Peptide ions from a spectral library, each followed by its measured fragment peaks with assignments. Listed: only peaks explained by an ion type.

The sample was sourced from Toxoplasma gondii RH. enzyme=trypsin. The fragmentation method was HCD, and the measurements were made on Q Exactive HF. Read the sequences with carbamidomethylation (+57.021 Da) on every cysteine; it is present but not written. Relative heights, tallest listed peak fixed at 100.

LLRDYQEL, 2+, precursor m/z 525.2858
peak 86.097 / 100 imm L/I;
peak 136.076 / 25 imm Y;
peak 132.102 / 23 y1;
peak 84.045 / 23 imm E-H2O;
peak 243.134 / 21 y2-H2O;
peak 789.429 / 19 b6;
peak 102.055 / 19 imm E;
peak 199.181 / 12 a2;
peak 918.471 / 10 b7;
peak 890.475 / 9 a7;
peak 661.365 / 9 b5;
peak 101.071 / 9 imm Q;
peak 761.432 / 9 a6;
peak 498.305 / 6 b4;
peak 633.375 / 6 a5;
peak 227.175 / 4 b2;
peak 823.390 / 4 y6;
peak 901.449 / 4 b7-NH3
Conf.: 95%

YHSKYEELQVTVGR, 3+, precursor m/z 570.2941
peak 201.123 / 100 int(VT);
peak 531.324 / 67 y5;
peak 432.255 / 66 y4;
peak 136.076 / 55 imm Y;
peak 301.129 / 54 b2;
peak 659.383 / 39 y6;
peak 642.357 / 28 y6-NH3;
peak 175.119 / 19 y1;
peak 232.141 / 16 y2;
peak 331.208 / 16 y3;
peak 293.113 / 13 int(YE);
peak 273.134 / 13 a2;
peak 772.470 / 11 y7;
peak 321.190 / 11 y6-H2O++;
peak 173.128 / 10 int(VT-CO);
peak 937.407 / 10 b7;
peak 215.114 / 8 y2-NH3;
peak 183.112 / 8 int(VT-H2O);
peak 508.241 / 8 int(SKYE)
Conf.: 99%

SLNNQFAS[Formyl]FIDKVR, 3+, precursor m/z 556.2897
peak 173.129 / 100 a2;
peak 120.081 / 31 imm F;
peak 963.531 / 24 y8;
peak 517.311 / 19 y4;
peak 1110.601 / 18 y9;
peak 892.491 / 18 y7;
peak 402.282 / 17 y3;
peak 201.123 / 15 b2;
peak 175.119 / 14 y1;
peak 630.398 / 10 y5;
peak 229.093 / 10 int(NN);
peak 611.321 / 7 y10-NH3++;
peak 482.268 / 7 y8++;
peak 777.456 / 7 y6;
peak 243.109 / 7 int(NQ);
peak 274.188 / 6 y2;
peak 874.481 / 4 y7-H2O
Conf.: 90%

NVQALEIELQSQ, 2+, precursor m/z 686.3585
peak 234.109 / 100 y2;
peak 147.077 / 77 y1;
peak 186.124 / 56 a2;
peak 130.050 / 42 y1-NH3;
peak 413.214 / 40 b4;
peak 101.072 / 38 imm Q;
peak 342.177 / 35 b3;
peak 217.082 / 34 y2-NH3;
peak 243.134 / 30 int(LE);
peak 344.157 / 25 y3-H2O;
peak 214.119 / 25 b2;
peak 216.098 / 24 y2-H2O;
peak 242.150 / 20 int(LQ);
peak 655.342 / 18 b6;
peak 200.103 / 17 int(QA);
peak 225.124 / 16 int(LE-H2O);
peak 638.316 / 15 b6-NH3;
peak 102.056 / 13 imm E;
peak 526.300 / 12 b5;
peak 215.140 / 12 int(LE-CO);
peak 442.230 / 11 int(QALE);
peak 345.140 / 11 y3-NH3;
peak 313.187 / 10 int(QAL);
peak 314.172 / 9 int(ALE);
peak 509.273 / 9 b5-NH3;
peak 228.134 / 9 int(VQ);
peak 362.167 / 9 y3;
peak 372.177 / 9 int(EIE);
peak 353.182 / 9 int(ELQ-H2O);
peak 356.219 / 8 int(LEI);
peak 371.193 / 8 int(ELQ);
peak 299.171 / 7 int(VQA);
peak 768.427 / 7 b7
Conf.: 99%

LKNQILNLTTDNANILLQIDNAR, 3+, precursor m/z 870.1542
peak 942.534 / 100 y8;
peak 829.451 / 87 y7;
peak 716.370 / 51 y6;
peak 360.199 / 42 y3;
peak 588.307 / 38 y5;
peak 475.226 / 24 y4;
peak 1169.652 / 18 y10;
peak 1055.623 / 17 y9;
peak 228.134 / 14 int(LN);
peak 242.148 / 13 int(QI);
peak 243.108 / 11 int(NQ);
peak 1368.744 / 11 b12;
peak 1254.721 / 10 b11;
peak 580.340 / 9 b5-NH3;
peak 1553.823 / 9 b14;
peak 186.087 / 9 int(NA);
peak 356.193 / 8 int(NQI);
peak 484.285 / 8 b4
Conf.: 98%

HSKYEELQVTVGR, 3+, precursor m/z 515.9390
peak 531.326 / 100 y5;
peak 432.257 / 95 y4;
peak 110.072 / 78 imm H;
peak 659.387 / 56 y6;
peak 136.076 / 53 imm Y;
peak 642.361 / 41 y6-NH3;
peak 175.120 / 36 y1;
peak 331.210 / 33 y3;
peak 232.140 / 21 y2;
peak 225.098 / 20 b2;
peak 627.290 / 19 b5-H2O;
peak 173.129 / 16 int(VT-CO);
peak 444.219 / 14 b7++;
peak 774.343 / 14 b6;
peak 215.114 / 14 y2-NH3;
peak 216.134 / 12 int(SK);
peak 772.468 / 12 y7;
peak 387.674 / 11 b6++;
peak 183.113 / 11 int(VT-H2O);
peak 756.329 / 11 b6-H2O;
peak 158.093 / 11 y1-NH3;
peak 645.303 / 10 b5;
peak 201.124 / 9 int(VT);
peak 887.419 / 9 b7;
peak 321.190 / 9 y6-H2O++;
peak 242.150 / 9 int(LQ);
peak 498.248 / 8 b4-H2O
Conf.: 99%